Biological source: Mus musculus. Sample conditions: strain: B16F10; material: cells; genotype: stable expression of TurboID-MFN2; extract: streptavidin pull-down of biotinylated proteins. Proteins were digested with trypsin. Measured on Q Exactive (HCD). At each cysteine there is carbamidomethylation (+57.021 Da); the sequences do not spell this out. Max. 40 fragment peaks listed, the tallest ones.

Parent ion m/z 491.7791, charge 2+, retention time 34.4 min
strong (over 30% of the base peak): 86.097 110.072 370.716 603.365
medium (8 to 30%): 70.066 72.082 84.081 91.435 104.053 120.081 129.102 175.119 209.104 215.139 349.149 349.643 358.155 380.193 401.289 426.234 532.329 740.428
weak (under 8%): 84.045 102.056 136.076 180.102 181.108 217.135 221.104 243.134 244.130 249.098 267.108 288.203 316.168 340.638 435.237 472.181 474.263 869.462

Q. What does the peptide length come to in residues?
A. Length: 8 residues.

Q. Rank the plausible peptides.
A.
* LEHAMLLR - near certain

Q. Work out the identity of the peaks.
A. 175.12 y1 +R, 288.20 y2 +L, 401.29 y3 +L, 532.33 y4 +M, 603.37 y5 +A, 740.43 y6 +H, 370.72 y6++, 869.46 y7 +E, 435.24 y7++, 243.13 b2 +LE, 380.19 b3 +H, 426.23 y7-H2O++, 215.14 a2, 181.11 internal-HA-CO, 209.10 internal-HA, 249.10 internal-EH-H2O, 267.11 internal-EH, 316.17 internal-AML, 84.05 immonium E-H2O, 86.10 immonium L/I, 102.06 immonium E, 104.05 immonium M, 110.07 immonium H

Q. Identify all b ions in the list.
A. b2 and b3.

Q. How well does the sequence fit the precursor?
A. Compared with the calculated m/z (491.7788), the error amounts to +0.7 ppm.